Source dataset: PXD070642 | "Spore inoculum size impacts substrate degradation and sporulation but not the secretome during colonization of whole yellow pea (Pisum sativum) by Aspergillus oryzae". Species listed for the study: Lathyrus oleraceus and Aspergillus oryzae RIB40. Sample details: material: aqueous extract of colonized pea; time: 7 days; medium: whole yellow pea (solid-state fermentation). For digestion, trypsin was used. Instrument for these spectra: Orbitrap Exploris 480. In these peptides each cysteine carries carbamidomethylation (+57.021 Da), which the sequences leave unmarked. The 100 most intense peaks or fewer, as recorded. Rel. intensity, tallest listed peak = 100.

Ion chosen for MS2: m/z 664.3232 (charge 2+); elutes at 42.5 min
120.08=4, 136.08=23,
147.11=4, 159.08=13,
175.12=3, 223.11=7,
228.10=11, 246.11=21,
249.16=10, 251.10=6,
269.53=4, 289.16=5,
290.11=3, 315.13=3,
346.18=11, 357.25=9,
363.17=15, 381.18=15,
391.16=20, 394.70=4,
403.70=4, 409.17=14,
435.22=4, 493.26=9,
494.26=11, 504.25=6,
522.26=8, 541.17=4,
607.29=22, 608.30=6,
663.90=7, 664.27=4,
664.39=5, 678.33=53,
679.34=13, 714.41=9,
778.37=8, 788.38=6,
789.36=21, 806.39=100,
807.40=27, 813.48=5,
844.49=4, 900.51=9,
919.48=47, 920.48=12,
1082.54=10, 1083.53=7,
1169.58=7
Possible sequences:
1. TGSYIQANFGGGR (99%)
Modified residues: none; Molecular formula: C57H86N18O19; Calculated monoisotopic mass: 1326.6317 Da; Species: Aspergillus oryzae; Residues whose order the peaks leave open: T1-G2
Assignments: F immonium = 120.08; Y immonium = 136.08; b2 = 159.08; y1 = 175.12; int. SY-CO = 223.11; b3-H2O = 228.10; b3 = 246.11; int. SY = 251.10; y3 = 289.16; y4 = 346.18; a4 = 381.18; b4-H2O = 391.16; y8 2+ = 403.70; b4 = 409.17; y5 = 493.26; a5 = 494.26; b5-H2O = 504.25; b5 = 522.26; y6 = 607.29; y6 isotope = 608.30; y7 = 678.33; y7 isotope = 679.34; y8-NH3 = 789.36; y8 = 806.39; y8 isotope = 807.40; y9 = 919.48; y9 isotope = 920.48; y10 = 1082.54; y11 = 1169.58